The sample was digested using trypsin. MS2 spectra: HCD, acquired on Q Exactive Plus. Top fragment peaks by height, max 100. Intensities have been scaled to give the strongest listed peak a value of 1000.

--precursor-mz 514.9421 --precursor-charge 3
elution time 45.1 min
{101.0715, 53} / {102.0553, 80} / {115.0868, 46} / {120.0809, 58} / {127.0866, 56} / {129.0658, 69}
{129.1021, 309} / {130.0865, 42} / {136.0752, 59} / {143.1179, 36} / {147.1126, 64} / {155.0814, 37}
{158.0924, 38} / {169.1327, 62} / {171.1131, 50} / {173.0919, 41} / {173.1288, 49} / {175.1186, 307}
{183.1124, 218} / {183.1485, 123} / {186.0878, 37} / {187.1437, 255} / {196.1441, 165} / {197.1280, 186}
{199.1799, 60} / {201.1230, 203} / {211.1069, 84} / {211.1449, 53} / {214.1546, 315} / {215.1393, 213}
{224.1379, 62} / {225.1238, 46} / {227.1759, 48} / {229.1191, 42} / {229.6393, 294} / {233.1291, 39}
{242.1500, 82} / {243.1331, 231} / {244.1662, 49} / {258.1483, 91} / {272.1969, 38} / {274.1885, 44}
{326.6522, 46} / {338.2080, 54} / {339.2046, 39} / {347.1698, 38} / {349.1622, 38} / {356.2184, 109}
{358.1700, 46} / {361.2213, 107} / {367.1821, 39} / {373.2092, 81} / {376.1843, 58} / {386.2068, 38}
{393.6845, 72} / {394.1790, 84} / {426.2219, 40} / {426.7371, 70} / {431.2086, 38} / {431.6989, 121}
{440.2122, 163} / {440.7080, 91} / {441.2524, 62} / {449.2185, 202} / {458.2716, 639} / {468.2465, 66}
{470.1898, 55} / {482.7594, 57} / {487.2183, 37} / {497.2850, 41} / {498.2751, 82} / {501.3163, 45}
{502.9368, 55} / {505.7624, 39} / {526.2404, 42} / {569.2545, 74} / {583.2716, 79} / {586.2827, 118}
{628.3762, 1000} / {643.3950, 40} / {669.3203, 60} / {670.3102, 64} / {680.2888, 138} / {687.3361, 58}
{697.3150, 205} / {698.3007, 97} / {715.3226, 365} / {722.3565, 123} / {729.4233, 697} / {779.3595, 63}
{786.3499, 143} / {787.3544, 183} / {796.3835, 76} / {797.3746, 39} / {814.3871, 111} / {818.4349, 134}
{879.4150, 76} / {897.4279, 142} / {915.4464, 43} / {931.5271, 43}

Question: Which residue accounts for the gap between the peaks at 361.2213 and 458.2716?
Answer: The observed gap, 97.0503, agrees with the residue mass of proline (P), 97.0528.

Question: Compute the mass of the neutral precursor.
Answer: The value is 1541.804 Da, the product of (m/z − 1.00728) and 3.

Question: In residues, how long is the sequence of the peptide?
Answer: Residue count: 14.

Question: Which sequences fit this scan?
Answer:
* EVKEDNVTLGPSVR | 99%

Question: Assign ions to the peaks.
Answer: y6 (628.3762); y7 (729.4233); y4 (458.2716); b6 (715.3226); y1 (175.1186); y4²⁺ (229.6393); internal TL-CO (187.1437); internal TL (215.1393); b6-H2O (697.3150); a2 (201.1230); b8-H2O²⁺ (449.2185); internal TL-H2O (197.1280); b8-H2O (897.4279); b7 (814.3871); y3 (361.2213); b6-NH3 (698.3007); y5²⁺ (258.1483); b2-H2O (211.1069); y5-NH3 (498.2751); a1 (102.0553); b5-H2O (583.2716); b7-H2O (796.3835); b4-H2O (468.2465); y4-NH3 (441.2524); internal GP-CO (127.0866); internal LG (171.1131); b6²⁺ (358.1700); y2 (274.1885); b8 (915.4464); b2 (229.1191); y5-H2O (497.2850); b9-H2O²⁺ (505.7624); b7-NH3 (797.3746); b3-H2O (339.2046); y1-NH3 (158.0924); b6-H2O²⁺ (349.1622); internal GP (155.0814); internal LG-CO (143.1179)